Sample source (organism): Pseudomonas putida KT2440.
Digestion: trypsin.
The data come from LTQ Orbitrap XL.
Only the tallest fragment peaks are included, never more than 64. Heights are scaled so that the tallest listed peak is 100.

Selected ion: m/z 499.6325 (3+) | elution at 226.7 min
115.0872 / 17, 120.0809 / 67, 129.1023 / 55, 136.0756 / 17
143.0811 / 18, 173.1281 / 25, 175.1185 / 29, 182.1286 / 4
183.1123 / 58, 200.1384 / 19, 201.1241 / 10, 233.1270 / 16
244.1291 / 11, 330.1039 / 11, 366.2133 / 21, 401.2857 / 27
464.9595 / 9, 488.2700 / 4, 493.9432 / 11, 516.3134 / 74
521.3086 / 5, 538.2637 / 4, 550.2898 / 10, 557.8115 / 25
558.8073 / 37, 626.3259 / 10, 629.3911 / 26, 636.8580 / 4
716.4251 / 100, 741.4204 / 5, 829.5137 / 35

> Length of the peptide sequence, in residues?
15 residues in total.

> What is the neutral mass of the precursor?
The value is 1495.876 Da, the product of (m/z − 1.00728) and 3.

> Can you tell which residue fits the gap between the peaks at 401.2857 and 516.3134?
Observed difference: 115.0277. Matching residue: aspartate (D). Residue mass: 115.0269.

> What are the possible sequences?
AAGLANGLLSIDLLR [firm, 99%]

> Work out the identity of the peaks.
ion	m/z
a2	115.0872
b2	143.0811
internal LS-CO	173.1281
y1	175.1185
internal LS-H2O	183.1123
internal LS	201.1241
b5-H2O	366.2133
y3	401.2857
y4	516.3134
b7-NH3	538.2637
y5	629.3911
y6	716.4251
y7	829.5137

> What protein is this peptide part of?
Small heat shock protein IbpA (ibpA, Q88LF1), residues 114 to 128.